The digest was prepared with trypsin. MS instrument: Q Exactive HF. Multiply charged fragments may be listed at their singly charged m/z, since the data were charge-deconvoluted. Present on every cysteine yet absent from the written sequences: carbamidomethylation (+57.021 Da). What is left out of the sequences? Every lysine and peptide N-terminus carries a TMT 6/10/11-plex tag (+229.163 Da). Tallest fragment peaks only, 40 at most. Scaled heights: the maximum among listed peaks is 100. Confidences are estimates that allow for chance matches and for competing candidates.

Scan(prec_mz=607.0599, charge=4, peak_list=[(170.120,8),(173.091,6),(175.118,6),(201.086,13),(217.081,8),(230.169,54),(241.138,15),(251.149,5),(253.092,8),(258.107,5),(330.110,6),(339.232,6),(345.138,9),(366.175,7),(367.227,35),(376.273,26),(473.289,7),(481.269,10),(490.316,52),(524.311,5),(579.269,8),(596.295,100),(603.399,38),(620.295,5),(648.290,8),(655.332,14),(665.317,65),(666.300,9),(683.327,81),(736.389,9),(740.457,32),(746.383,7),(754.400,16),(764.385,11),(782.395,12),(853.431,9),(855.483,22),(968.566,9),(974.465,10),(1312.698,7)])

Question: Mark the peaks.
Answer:
- 376.273: y1 +K
- 490.316: y2 +N
- 603.399: y3 +L
- 740.457: y4 +H
- 855.483: y5 +D
- 968.566: y6 +I
- 1312.698: y9 +SEQ
- 367.227: b1 +H
- 481.269: b2 +N
- 241.138: b2++
- 596.295: b3 +D
- 473.289: y2-NH3
- 579.269: b3-NH3
- 339.232: a1
- 173.091: internal-AE-CO
- 201.086: internal-AE
- 217.081: internal-SE
- 251.149: internal-HL
- 253.092: internal-DH
- 258.107: internal-EQ
- 345.138: internal-SEQ
- 366.175: internal-IDH
- 230.169: cleaved tag

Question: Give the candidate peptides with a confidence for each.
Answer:
1. HNDAVAEM[Oxidation]SEQIDHLNK (0.95)

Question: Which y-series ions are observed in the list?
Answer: y1, y2, y3, y4, y5, y6 and y9.

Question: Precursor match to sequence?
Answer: Referenced to the computed m/z of 607.0600, the error is -0.2 ppm.

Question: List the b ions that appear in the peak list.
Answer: b1, b2 and b3.

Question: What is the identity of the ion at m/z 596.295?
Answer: m/z 596.295, ion b3, the first 3 residues (HND), charge 1+.